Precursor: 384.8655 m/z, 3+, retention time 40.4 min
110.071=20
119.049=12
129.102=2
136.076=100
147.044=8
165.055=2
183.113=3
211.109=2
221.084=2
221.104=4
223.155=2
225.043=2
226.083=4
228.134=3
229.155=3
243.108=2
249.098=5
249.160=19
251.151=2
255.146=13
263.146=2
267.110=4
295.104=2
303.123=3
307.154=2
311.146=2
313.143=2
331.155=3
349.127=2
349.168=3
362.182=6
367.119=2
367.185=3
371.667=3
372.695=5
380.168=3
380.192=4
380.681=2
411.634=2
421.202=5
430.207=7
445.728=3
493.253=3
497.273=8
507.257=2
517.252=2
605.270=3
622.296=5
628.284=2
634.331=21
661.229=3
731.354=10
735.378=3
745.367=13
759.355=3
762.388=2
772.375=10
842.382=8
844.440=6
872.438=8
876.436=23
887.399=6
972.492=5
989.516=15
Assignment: YLNQHIEHV
Confidence in the match: almost certain, 99%
Next best: none in contention
Mods: none; Chemical formula: C52H77N15O15; Calculated mass: 1151.5724 Da; Mass error: +2.0 ppm; Organism: Homo sapiens; Observed mass: 1151.575 Da
Interpreted peaks: 110.071 is imm H; 136.076 is imm Y; 223.155 is int. HI-CO; 228.134 is int. LN; 243.108 is int. NQ; 249.098 is int. EH-H2O; 249.160 is a2; 251.151 is int. HI; 255.146 is y2; 267.110 is int. EH; 362.182 is int. HIE-H2O; 372.695 is y6-H2O^2; 380.168 is int. NQH; 380.192 is int. HIE; 430.207 is y7-NH3^2; 493.253 is int. LNQH; 497.273 is y4; 517.252 is int. HIEH; 634.331 is y5; 745.367 is y6-NH3; 762.388 is y6; 876.436 is y7; 972.492 is y8-NH3; 989.516 is y8

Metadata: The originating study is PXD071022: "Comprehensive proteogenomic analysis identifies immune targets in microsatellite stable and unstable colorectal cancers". Origin (species): Homo sapiens. Sample conditions: material: primary tumor tissue (large intestine); clinical group: mucinous adenocarcinoma; extract: HLA class I peptides (W6/32 immunoprecipitation). Peptides analyzed as is, no protease digest. Acquisition instrument: Orbitrap Ascend.